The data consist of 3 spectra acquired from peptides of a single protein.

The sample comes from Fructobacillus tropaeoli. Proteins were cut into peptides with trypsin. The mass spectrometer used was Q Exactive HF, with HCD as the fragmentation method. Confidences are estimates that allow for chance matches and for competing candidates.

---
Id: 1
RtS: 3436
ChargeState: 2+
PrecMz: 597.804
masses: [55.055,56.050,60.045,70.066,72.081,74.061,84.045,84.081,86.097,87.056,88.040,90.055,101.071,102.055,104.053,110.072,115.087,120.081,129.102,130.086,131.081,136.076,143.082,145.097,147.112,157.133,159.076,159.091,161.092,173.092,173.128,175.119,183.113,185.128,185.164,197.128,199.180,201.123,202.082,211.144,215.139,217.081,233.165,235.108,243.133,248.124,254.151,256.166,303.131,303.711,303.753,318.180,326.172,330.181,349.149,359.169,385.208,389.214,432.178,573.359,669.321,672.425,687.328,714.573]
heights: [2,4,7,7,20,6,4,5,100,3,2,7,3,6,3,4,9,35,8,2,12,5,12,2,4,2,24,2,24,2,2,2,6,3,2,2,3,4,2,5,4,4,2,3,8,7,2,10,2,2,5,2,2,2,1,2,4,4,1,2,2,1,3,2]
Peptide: AALETNSFLSAA
Confidence in the match: high, 99%
Alternative assignments: none close
Assigned peaks:
imm(S): 60.045
imm(T): 74.061
imm(E-H2O): 84.045
imm(L/I): 86.097
imm(N): 87.056
y1: 90.055
imm(E): 102.055
a2: 115.087
imm(F): 120.081
internal SA-CO: 131.081
b2: 143.082
internal AL-CO: 157.133
internal SA: 159.076
y2: 161.092
internal LS-CO: 173.128
internal LS-H2O: 183.113
internal AL: 185.128
internal LS: 201.123
internal NS: 202.082
internal LE-CO: 215.139
internal SF: 235.108
internal LE: 243.133
y3: 248.124
b3: 256.166
internal TNS: 303.131
internal NSF: 349.149
b4: 385.208
b7-H2O: 669.321
b7: 687.328

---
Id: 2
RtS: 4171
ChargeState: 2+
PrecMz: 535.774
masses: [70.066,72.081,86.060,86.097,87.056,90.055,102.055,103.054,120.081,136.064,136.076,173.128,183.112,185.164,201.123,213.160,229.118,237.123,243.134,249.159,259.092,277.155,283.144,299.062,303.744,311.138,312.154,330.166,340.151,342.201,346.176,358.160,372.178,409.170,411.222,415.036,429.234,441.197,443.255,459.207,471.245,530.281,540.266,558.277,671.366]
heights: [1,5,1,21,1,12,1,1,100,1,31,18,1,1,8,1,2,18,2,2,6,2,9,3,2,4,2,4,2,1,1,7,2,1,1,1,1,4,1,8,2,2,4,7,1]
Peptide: SLEEVIYFA
Confidence in the match: high, 99%
Alternative assignments: none close
Assigned peaks:
imm(V): 72.081
imm(L/I): 86.097
y1: 90.055
imm(E): 102.055
imm(F): 120.081
imm(Y): 136.076
a2: 173.128
b2-H2O: 183.112
internal VI-CO: 185.164
b2: 201.123
internal VI: 213.160
internal EV: 229.118
y2: 237.123
internal LE: 243.134
internal IY-CO: 249.159
internal EE: 259.092
internal IY: 277.155
internal YF-CO: 283.144
internal YF: 311.138
b3-H2O: 312.154
b3: 330.166
internal EEV-H2O: 340.151
internal EVI: 342.201
internal EEV: 358.160
internal LEE: 372.178
b4-H2O: 441.197
b4: 459.207
internal LEEV: 471.245
a5: 530.281
b5-H2O: 540.266
b5: 558.277
b6: 671.366

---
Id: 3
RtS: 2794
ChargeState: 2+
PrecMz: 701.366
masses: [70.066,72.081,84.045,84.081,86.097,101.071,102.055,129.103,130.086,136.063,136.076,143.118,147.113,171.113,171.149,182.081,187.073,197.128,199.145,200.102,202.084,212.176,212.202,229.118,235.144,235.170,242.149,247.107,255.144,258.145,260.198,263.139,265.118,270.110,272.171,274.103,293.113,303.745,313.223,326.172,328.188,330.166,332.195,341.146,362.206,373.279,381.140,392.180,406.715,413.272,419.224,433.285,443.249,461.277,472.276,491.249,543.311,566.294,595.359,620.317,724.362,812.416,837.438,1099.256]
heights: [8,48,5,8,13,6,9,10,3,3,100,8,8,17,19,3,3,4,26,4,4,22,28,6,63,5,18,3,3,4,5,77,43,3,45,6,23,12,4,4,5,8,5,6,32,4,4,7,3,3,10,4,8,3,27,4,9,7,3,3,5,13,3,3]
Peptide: YVVVEPGDAPVEK
Confidence in the match: high, 99%
Alternative assignments: none close
Assigned peaks:
imm(P): 70.066
imm(V): 72.081
imm(E-H2O): 84.045
imm(K-NH3): 84.081
imm(E): 102.055
y1-H2O: 129.103
y1-NH3: 130.086
imm(Y): 136.076
y1: 147.113
internal VV-CO: 171.149
internal DA: 187.073
internal PV: 197.128
internal VV: 199.145
internal VE: 229.118
a2: 235.144
y2-H2O: 258.145
b2: 263.139
internal PGD: 270.110
internal VEP: 326.172
internal VVE: 328.188
internal PGDA: 341.146
b3: 362.206
y8++: 406.715
b4: 461.277
y4: 472.276
y5: 543.311
y8: 812.416

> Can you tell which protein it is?
DNA-directed RNA polymerase subunit beta' (rpoC, A0A3F3H2A3).

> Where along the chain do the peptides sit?
SLEEVIYFA (125-133), YVVVEPGDAPVEK (135-147), AALETNSFLSAA (1129-1140).

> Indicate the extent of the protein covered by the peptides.
Together they cover 34 out of 1217 residues (3%).